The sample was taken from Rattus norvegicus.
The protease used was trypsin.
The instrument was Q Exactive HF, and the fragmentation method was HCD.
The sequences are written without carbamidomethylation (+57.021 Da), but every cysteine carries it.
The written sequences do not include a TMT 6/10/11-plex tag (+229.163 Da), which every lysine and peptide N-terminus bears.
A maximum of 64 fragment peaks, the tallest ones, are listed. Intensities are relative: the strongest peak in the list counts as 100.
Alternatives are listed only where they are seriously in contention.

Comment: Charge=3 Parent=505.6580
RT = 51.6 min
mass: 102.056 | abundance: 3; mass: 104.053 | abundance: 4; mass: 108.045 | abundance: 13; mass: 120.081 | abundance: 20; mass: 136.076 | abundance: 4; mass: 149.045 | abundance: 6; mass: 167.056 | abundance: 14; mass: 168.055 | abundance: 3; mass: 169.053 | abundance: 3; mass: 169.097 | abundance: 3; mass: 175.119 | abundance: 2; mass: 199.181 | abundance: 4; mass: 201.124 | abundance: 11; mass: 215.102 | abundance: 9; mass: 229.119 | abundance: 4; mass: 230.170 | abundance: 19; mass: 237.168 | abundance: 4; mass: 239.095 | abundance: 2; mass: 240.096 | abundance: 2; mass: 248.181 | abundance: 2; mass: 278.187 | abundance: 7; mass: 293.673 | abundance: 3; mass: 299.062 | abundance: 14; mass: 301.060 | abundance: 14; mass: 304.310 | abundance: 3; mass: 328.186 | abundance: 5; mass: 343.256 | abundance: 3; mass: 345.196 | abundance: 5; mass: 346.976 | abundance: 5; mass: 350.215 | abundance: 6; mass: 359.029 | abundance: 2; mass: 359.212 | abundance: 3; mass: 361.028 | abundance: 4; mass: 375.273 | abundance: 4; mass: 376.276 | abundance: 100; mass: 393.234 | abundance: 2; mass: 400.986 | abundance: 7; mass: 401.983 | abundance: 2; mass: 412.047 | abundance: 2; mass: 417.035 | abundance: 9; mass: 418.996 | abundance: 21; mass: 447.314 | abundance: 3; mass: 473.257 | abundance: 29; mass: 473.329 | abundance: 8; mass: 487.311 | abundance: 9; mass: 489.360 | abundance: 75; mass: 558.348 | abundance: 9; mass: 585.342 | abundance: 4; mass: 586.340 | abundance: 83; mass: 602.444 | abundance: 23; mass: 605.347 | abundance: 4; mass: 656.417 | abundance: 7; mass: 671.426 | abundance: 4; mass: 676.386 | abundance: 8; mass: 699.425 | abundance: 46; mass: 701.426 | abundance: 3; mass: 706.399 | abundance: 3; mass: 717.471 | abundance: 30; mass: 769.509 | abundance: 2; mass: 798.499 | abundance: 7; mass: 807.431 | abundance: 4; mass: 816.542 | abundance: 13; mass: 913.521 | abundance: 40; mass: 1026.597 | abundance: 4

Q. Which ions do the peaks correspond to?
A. y1+ +K at 376.276, y2+ +L at 489.360, y3+ +L at 602.444, y4+ +N(deam) at 717.471, y5+ +V at 816.542, b1+ +D at 345.196, b2+ +Q at 473.257, b3+ +L at 586.340, b4+ +I at 699.425, b5+ +V at 798.499, b6+ +N(deam) at 913.521, b7+ +L at 1026.597, a3+ at 558.348, a4+ at 671.426, int N(deam)L-CO at 201.124, int VN(deam) at 215.102, int N(deam)L at 229.119, int IVN(deam) at 328.186, tag ion at 230.170

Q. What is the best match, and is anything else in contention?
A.
1) DQLIVN(deam)LLK, 0.99

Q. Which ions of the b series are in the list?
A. b1, b2, b3, b4, b5, b6 and b7.

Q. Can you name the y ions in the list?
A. y1, y2, y3, y4 and y5.